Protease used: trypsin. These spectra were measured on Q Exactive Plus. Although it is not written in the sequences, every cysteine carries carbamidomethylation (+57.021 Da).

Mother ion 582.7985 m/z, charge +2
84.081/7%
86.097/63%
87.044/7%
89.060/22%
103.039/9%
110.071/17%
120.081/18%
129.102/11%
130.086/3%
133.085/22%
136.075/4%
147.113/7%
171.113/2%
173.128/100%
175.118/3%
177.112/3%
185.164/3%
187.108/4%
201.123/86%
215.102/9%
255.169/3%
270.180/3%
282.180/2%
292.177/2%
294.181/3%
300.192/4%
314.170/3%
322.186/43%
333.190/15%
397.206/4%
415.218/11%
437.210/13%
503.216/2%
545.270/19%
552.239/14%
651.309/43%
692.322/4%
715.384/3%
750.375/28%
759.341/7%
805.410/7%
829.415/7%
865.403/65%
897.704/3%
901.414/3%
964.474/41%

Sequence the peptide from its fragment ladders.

The precursor at m/z 582.7985, charge 2+, has a neutral mass of 1163.582 Da.

Series: y; read from: C-terminus; start: water plus a proton (19.018):
y1 175.118: +156.100 = R
y2 322.186: +147.068 = F
y3 437.210: +115.024 = D
y4 552.239: +115.029 = D
y5 651.309: +99.070 = V
y6 750.375: +99.066 = V
y7 865.403: +115.028 = D
y8 964.474: +99.071 = V
Final y -> MH+: 200.12 = a gap that fits L/I + S, or T + V (order open)

Series: b; read from: N-terminus; start: a proton (1.007):
b2 201.123: +200.116 = a gap that fits L/I + S, or T + V (order open)
b3 300.192: +99.069 = V
b4 415.218: +115.026 = D

Reading, N- to C-terminus: <200.116>VDVVDDFR (unresolved stretches are given as masses).

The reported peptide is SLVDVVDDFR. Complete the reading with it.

Gap 200.116 -> SL (200.116)
Total: 1163.582 Da calculated, 1163.582 Da from the precursor.

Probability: 0.99
Ion assignments: 86.097 Imm-L/I; 120.081 Imm-F; 173.128 a2; 175.118 y1; 187.108 int. VD-CO; 201.123 b2; 215.102 int. VD; 282.180 b3-H2O; 300.192 b3; 314.170 int. VDV; 322.186 y2; 397.206 b4-H2O; 415.218 b4; 437.210 y3; 552.239 y4; 651.309 y5; 750.375 y6; 865.403 y7; 964.474 y8